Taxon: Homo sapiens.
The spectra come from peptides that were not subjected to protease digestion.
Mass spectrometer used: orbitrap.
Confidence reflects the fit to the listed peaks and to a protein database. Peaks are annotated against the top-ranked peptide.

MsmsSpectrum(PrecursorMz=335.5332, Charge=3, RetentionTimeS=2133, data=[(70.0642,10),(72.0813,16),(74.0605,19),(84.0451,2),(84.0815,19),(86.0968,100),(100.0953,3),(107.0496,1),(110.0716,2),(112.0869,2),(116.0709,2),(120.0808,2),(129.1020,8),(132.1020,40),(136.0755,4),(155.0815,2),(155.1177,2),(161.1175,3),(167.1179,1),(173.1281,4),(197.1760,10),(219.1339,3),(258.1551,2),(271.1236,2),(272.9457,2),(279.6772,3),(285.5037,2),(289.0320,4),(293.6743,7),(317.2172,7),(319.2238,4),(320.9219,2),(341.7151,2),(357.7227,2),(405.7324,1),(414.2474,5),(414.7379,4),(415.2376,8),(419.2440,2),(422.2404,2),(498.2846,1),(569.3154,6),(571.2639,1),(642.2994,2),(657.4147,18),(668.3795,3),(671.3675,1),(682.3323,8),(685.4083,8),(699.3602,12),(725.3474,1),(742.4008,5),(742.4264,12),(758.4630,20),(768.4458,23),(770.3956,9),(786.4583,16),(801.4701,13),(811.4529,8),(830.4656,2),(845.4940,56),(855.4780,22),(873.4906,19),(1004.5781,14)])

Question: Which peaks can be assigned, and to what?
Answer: 132.1020 y1 +L, 219.1339 y2 +S, 258.1551 b2 +RT, 293.6743 b5++ +RTA, 685.4083 b6 +V, 786.4583 b7 +T, 873.4906 b8 +S, 830.4656 y8-H2O, 569.3154 b5-NH3, 668.3795 b6-NH3, 768.4458 b7-H2O, 855.4780 b8-H2O, 657.4147 a6, 758.4630 a7, 845.4940 a8, 1004.5781 p, 72.0813 immonium V, 74.0605 immonium T, 86.0968 immonium L/I, 112.0869 immonium R-NH3

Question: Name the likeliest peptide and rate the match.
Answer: RTRTAVTSL
Posterior probability: 0.99
Runners-up: n/a